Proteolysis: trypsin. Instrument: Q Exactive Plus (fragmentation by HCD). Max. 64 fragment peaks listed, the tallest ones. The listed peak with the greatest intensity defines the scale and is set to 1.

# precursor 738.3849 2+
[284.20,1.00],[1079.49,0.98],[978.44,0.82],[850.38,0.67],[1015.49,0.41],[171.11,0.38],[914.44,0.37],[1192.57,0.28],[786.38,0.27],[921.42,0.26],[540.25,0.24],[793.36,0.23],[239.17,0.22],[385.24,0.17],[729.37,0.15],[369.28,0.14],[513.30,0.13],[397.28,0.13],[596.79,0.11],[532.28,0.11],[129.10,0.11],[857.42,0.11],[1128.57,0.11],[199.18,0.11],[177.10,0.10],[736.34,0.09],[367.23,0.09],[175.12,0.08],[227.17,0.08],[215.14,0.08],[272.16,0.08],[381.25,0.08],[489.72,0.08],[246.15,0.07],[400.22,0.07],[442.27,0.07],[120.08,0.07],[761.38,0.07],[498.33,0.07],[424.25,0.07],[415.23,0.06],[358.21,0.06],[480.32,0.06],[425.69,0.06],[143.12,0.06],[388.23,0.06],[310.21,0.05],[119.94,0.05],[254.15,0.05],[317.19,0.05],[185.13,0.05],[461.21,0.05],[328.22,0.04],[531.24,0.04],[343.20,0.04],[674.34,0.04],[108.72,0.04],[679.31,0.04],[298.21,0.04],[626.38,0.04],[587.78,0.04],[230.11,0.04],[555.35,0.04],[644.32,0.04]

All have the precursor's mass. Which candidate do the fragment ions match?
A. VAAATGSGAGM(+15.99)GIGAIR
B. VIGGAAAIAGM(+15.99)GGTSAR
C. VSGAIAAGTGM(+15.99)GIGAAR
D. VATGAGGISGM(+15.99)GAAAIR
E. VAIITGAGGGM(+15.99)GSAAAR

E, VAIITGAGGGM(+15.99)GSAAAR. How many b and y ions does each candidate match? 2 for A, 2 for B, 3 for C, 4 for D and 24 for E.

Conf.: 99%
Peak labels:
mz,ion
284.20,b3
1079.49,y13
978.44,y12
850.38,y10
1015.49,y13-CH4SO
171.11,b2
914.44,y12-CH4SO
1192.57,y14
786.38,y10-CH4SO
921.42,y11
540.25,y13++
793.36,y9
385.24,internal IITG
729.37,parent-H2O++
369.28,a4
397.28,b4
596.79,y14++
532.28,y6
857.42,y11-CH4SO
1128.57,y14-CH4SO
199.18,internal II-CO
736.34,y8
175.12,y1
227.17,internal II
215.14,internal IT
272.16,internal ITG
489.72,y12++
246.15,y2
498.33,b5
480.32,b5-H2O
425.69,y10++
143.12,a2
388.23,y4
310.21,internal IIT-H2O
254.15,internal ITG-H2O
317.19,y3
185.13,internal AI
461.21,y11++
328.22,internal IIT
531.24,y13-H2O++
343.20,internal ITGA
679.31,y7
298.21,internal AII
626.38,b7
587.78,y14-H2O++
230.11,internal TGA
555.35,b6
644.32,y15-H2O++
Probably co-isolated: GFGEKPPGDDDM(+15.99)GMSTSAGPGGK [z=3] - y4 358.21, y5 415.23, y8 674.34, y9 761.38